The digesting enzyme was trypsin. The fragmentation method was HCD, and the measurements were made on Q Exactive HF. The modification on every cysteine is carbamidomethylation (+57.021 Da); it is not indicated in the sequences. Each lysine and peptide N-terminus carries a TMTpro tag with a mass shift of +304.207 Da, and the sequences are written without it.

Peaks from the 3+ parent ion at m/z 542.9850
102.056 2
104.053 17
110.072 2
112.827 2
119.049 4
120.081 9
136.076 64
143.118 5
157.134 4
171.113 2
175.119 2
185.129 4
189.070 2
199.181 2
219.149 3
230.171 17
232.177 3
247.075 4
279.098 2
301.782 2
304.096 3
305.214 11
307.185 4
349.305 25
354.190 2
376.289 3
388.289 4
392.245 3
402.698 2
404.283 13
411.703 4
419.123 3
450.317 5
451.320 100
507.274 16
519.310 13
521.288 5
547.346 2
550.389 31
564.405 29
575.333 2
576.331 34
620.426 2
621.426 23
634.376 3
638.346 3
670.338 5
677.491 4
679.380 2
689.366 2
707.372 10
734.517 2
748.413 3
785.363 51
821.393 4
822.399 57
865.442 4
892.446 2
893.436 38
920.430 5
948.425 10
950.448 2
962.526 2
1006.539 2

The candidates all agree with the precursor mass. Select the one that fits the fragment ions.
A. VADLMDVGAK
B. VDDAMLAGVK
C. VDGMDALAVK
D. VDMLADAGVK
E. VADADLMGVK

It's C: VDGMDALAVK.

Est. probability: 99%
Peak labels: 104.053: imm M, 143.118: internal AV-28, 157.134: internal AL-28, 171.113: internal AV, 185.129: internal AL, 189.070: internal GM, 247.075: internal MD, 304.096: internal DGM, 305.214: whole tag, 376.289: a1, 404.283: b1, 419.123: internal DGMD, 451.320: y1, 519.310: b2, 550.389: y2, 576.331: b3, 621.426: y3, 679.380: a4, 689.366: b4-18, 707.372: b4, 734.517: y4, 822.399: b5, 865.442: a6, 893.436: b6